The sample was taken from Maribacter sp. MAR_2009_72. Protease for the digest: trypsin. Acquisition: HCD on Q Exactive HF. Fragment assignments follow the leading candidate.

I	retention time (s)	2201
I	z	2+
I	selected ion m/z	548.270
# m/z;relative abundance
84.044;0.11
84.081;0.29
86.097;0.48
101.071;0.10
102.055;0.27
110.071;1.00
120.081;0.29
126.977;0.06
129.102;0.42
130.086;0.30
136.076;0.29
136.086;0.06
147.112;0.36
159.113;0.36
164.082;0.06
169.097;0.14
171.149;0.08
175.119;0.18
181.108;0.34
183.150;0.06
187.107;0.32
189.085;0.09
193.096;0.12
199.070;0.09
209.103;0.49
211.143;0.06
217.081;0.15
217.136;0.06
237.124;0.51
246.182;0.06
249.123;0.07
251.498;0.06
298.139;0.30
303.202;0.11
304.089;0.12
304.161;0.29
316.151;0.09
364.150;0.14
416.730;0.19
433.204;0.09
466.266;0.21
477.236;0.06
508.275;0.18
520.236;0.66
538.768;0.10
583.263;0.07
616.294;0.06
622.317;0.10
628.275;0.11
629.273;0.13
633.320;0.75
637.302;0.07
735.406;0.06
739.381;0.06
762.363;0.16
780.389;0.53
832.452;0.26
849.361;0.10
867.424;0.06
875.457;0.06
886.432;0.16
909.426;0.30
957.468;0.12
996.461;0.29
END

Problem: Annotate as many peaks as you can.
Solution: 633.320: y5, 520.236: y4, 780.389: y6, 86.097: immonium L/I, 159.113: a2, 187.107: b2, 909.426: y7, 298.139: b3-H2O, 120.081: immonium F, 304.161: y2, 996.461: y8, 102.055: immonium E, 175.119: y1, 364.150: internal SEF, 169.097: b2-H2O, 84.044: immonium E-H2O, 433.204: y3, 316.151: b3, 477.236: internal SEFL, 616.294: y5-NH3

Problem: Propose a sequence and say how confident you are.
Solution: VSEFLSEER
ID confidence: 0.99